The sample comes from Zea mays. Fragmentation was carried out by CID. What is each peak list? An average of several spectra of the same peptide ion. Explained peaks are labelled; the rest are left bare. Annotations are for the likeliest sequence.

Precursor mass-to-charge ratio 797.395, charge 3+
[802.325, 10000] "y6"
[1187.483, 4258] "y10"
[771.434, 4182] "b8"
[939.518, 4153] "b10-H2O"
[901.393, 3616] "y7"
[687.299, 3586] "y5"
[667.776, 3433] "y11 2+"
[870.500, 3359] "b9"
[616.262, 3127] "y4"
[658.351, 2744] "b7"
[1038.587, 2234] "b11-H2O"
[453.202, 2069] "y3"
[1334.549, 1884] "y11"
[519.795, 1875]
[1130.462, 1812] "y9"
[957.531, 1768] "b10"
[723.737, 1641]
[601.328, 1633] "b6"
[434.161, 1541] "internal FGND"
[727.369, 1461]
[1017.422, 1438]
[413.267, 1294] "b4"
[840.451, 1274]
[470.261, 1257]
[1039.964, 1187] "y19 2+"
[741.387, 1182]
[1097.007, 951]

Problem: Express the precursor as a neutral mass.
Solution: 2389.163 Da, where the mass equals 3 times (m/z − 1.00728).

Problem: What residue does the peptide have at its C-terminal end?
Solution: Arginine, R.

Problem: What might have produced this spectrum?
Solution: VVITGMGLVSVFGNDVDAYYDR, probability 99%

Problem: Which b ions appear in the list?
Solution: b4, b6, b7, b8, b9 and b10.

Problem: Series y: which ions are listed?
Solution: y3, y4, y5, y6, y7, y9, y10, y11 and y19.

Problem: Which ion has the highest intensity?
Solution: Identity of m/z 802.325: y6 - the last 6 residues (DAYYDR), charge 1+.